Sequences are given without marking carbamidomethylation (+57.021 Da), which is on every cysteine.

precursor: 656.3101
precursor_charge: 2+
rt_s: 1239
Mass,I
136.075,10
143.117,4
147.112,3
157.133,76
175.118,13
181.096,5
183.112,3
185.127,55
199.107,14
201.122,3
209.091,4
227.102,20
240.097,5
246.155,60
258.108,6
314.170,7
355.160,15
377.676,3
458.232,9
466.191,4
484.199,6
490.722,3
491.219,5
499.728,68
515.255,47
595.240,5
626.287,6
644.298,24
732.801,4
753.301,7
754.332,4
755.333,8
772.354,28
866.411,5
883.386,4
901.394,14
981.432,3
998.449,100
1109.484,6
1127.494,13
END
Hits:
  ALEPEQEGPDAR (confidence 0.99)
Mods: none
Theoretical neutral mass: 1310.6103 Da
Explained intensity: 91%
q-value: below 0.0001
Organism: Phaeodactylum tricornutum
Neutral mass: 1310.606 Da
Matched peaks:
157.133: a2
175.118: y1
185.127: b2
199.107: int(EP-CO)
209.091: int(EP-H2O)
227.102: int(EP)
240.097: int(EQ-H2O)
246.155: y2
258.108: int(EQ)
314.170: b3
355.160: int(PEQ)
377.676: y7-H2O++
458.232: y4
484.199: int(EPEQ)
490.722: y9-H2O++
491.219: y9-NH3++
499.728: y9++
515.255: y5
626.287: y6-H2O
644.298: y6
755.333: y7-NH3
772.354: y7
883.386: y8-H2O
901.394: y8
998.449: y9
1109.484: y10-H2O
1127.494: y10

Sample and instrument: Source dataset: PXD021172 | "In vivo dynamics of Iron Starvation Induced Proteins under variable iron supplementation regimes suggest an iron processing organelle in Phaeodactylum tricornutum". The sample analysed here came from Phaeodactylum tricornutum. Enzyme used for proteolysis: trypsin. Source instrument: Q Exactive Plus.